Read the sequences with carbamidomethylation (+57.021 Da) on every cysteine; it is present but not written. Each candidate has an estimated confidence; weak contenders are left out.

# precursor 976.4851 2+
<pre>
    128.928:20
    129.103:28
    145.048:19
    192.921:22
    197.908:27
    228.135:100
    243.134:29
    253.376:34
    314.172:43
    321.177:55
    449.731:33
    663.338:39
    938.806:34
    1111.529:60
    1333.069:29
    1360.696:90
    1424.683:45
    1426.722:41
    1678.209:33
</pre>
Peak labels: 321.177 -> y3+, 663.338 -> y6+, 1111.529 -> y10+, 1424.683 -> y13+, 228.135 -> b2+, 129.103 -> y1-H2O+, 1360.696 -> y13-CH4SO+, 314.172 -> internal AEL
Assignment: LNNSVAELTSM(+15.99)LNEVSSK, 0.90
Formula: C80H138N22O32S | Precursor error: -0.6 ppm | Explained intensity: 59% | Organism: Trichoplusia ni | Precursor neutral mass: 1950.956 Da | Residues whose order the peaks leave open: L1-N2, N3-V5, A6-L8, T9-L12, N13-V15, S16-K18

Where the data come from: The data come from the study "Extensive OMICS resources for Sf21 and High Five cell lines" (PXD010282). The study's record names Spodoptera frugiperda and Trichoplusia ni. Sample details: strain: High Five; material: cells; extract: tryptic peptides, high pH reversed-phase prefractionated; method: MaxQuant Andromeda peak list, HCD FTMS. The proteins were cleaved with trypsin. Fragment peaks have been charge-reduced to 1+ wherever their charge could be determined.